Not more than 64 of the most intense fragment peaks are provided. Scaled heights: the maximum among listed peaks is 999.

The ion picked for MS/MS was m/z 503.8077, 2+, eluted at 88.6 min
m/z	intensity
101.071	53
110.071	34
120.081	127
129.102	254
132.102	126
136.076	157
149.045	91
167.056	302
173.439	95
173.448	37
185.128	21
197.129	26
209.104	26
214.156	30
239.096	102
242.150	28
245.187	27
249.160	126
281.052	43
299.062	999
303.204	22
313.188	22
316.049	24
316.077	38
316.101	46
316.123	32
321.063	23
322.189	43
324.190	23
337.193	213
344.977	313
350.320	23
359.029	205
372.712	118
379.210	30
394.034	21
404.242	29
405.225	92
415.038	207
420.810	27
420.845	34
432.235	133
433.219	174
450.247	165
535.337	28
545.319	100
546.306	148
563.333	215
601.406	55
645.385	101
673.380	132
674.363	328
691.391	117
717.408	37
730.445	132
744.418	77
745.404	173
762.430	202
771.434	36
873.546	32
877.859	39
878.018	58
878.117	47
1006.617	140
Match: QLAHIQALI (99%)
Mods: none | Monoisotopic mass: 1005.5971 Da | Precursor mass error: +3.7 ppm | Share of listed intensity explained: 39% | Bonds covered: 7 of 8 | From protein: Keratin, type I cytoskeletal 19 (KRT19, P08727) | Order not fixed by the main ion series: Q1-L2
Matched peaks:
101.071	53	a1
110.071	34	H immonium
120.081	127	none
129.102	254	none
132.102	126	y1
136.076	157	none
149.045	91	none
167.056	302	none
173.439	95	none
173.448	37	none
185.128	21	none
197.129	26	none
209.104	26	none
214.156	30	a2
239.096	102	none
242.150	28	b2
245.187	27	y2
249.160	126	none
281.052	43	none
299.062	999	none
303.204	22	none
313.188	22	b3
316.049	24	none
316.077	38	none
316.101	46	none
316.123	32	none
321.063	23	none
322.189	43	LAH internal
324.190	23	none
337.193	213	b6-18^2
344.977	313	none
350.320	23	none
359.029	205	none
372.712	118	b7-18^2
379.210	30	HIQ internal
394.034	21	none
404.242	29	none
405.225	92	none
415.038	207	none
420.810	27	none
420.845	34	none
432.235	133	b4-18
433.219	174	b4-17
450.247	165	b4
535.337	28	a5
545.319	100	b5-18
546.306	148	b5-17
563.333	215	b5
601.406	55	none
645.385	101	none
673.380	132	b6-18
674.363	328	b6-17
691.391	117	b6
717.408	37	none
730.445	132	none
744.418	77	b7-18
745.404	173	b7-17
762.430	202	b7
771.434	36	none
873.546	32	none
877.859	39	none
878.018	58	none
878.117	47	none
1006.617	140	none

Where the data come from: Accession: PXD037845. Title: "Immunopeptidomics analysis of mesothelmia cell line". Species of origin: Homo sapiens. There was no protease digestion in this experiment. Instrument of acquisition: Orbitrap Fusion.